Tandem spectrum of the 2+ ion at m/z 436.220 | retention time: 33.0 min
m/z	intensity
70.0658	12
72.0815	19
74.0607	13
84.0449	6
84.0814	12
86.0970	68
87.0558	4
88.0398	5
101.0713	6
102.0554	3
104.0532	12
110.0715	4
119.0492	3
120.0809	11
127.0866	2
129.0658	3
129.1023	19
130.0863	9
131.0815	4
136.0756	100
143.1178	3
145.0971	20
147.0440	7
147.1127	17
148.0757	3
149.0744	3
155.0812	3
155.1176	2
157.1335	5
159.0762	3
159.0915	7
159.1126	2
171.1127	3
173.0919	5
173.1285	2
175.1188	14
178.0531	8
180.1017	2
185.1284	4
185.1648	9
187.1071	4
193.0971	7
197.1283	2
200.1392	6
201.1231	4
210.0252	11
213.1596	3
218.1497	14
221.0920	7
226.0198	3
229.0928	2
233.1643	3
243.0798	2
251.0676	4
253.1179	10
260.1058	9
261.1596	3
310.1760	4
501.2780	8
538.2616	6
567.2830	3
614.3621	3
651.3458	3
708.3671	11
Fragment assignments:
- 147.11: y1
- 310.18: y2
- 538.26: y4
- 651.35: y5
- 708.37: y6
- 221.09: b2
- 129.10: y1-H2O
- 130.09: y1-NH3
- 193.10: a2
- 143.12: internal GI-CO
- 171.11: internal GI
- 229.09: internal NN
- 84.08: immonium K-NH3
- 86.10: immonium L/I
- 87.06: immonium N
- 136.08: immonium Y
Best hit: YGINNYK (near certain)
Modified residues: none
Calculated monoisotopic mass: 870.4236 Da
Intensity explained: 48%
Measured neutral mass: 870.425 Da
Stretches of unproven order: none

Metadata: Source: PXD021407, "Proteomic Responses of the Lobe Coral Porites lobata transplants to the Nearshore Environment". Sample species: Porites lobata. Coral host S9 fraction in 6 M urea, centrifuged to remove zooxanthellae; reduced, alkylated, trypsin-digested; nanoLC C18 (5-35% acetonitrile, 90 min) on Q Exactive, top-20 DDA, triplicate injections, QC every 5th injection. Sample details: material: coral fragment; extract: host S9 post-mitochondrial protein fraction, tryptic digest. Enzyme: trypsin. How were the spectra acquired? On Q Exactive, using HCD.